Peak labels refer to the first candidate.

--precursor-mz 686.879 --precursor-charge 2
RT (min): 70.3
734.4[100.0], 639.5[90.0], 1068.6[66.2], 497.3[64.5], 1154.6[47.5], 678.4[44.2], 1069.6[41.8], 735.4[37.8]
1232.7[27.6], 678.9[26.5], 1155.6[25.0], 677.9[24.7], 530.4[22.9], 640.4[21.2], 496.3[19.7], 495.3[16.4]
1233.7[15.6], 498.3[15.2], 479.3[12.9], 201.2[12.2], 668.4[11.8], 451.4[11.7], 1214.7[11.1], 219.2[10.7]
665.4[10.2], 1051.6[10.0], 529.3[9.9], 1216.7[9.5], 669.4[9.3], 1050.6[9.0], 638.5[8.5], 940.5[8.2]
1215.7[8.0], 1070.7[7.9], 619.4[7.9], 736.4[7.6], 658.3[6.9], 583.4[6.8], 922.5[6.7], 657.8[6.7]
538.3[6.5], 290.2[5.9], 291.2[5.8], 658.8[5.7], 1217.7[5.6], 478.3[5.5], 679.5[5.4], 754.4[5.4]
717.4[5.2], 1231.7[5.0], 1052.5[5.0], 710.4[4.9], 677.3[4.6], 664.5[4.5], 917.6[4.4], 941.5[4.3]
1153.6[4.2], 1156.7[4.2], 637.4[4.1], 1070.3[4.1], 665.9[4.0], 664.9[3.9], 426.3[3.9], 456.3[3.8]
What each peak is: 451.4 y1 | 538.3 y2 | 639.5 y3 | 754.4 y4 | 917.6 y5 | 1216.7 y7 | 456.3 b3 | 619.4 b4 | 734.4 b5 | 922.5 b7 | 717.4 b5-NH3 | 677.9 prec-H2O^2 | 640.4 y3+i | 735.4 b5+i | 1217.7 y7+i
Ranking:
1. RWIYDTSK(+304.21) (firm)
PTMs: an iTRAQ 8-plex tag on K8 | Molecular formula: C56[13C]7H97N16[15N]O17 | Monoisotopic mass: 1371.7454 Da | Intensity explained: 33% | Cleavages seen: 6 of 7 | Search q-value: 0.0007 | Measured neutral mass: 1371.743 Da

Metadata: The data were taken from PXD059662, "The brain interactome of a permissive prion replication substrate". The sample was prepared from Mus musculus. The sample: material: brain; treatment: in vivo formaldehyde crosslinking (transcardiac perfusion); extract: anti-PrP immunoprecipitation eluate (HuM-D18 Fab), tryptic peptides. The protease here was trypsin. MS instrument: Orbitrap Fusion | fragmentation: CID. Fragment m/z values are accurate only to about 0.5.